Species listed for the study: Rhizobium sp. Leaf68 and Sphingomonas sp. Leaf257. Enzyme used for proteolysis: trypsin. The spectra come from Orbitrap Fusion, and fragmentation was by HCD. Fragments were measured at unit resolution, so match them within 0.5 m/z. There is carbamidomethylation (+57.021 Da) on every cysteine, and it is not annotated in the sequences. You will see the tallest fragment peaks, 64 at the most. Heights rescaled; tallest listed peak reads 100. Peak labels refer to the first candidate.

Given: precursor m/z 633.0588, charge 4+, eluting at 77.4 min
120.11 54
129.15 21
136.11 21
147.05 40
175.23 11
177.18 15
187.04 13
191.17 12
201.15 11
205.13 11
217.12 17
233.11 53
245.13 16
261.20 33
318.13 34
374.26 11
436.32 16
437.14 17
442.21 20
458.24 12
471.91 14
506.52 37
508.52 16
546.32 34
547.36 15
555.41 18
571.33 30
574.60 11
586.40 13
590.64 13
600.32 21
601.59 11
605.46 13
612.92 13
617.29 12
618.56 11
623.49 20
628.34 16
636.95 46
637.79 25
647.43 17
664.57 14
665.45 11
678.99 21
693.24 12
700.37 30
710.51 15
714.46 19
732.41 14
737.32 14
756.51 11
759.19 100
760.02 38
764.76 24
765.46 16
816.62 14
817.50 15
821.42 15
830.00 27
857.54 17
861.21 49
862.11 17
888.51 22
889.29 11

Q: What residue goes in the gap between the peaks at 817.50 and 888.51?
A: Delta = 71.01; match: alanine (A) (residue mass 71.04).

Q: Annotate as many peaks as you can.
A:
| m/z | ion |
|---|---|
| 129.15 | a1 |
| 136.11 | Y immonium |
| 175.23 | y1 |
| 546.32 | y4 |
| 547.36 | y4 M+1 |
| 571.33 | b5 |
| 601.59 | b11^2+ |
| 700.37 | y12^2+ |
| 817.50 | b7 |
| 830.00 | b15^2+ |
| 888.51 | b8 |

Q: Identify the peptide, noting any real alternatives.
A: RISDVMDALEAEGRDPIDHAYR (0.99)

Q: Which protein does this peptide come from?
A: Ribosome maturation factor RimP (rimP, A0A7Y7URC1, Sphingomonas sanguinis), residues 59 to 80.

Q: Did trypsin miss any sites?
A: Missed sites: 2, after R1 and R14.

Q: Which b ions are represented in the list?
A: b5, b7, b8, b11 and b15.

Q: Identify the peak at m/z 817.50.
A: m/z 817.50 is b7: the first 7 residues (RISDVMD), charge 1+.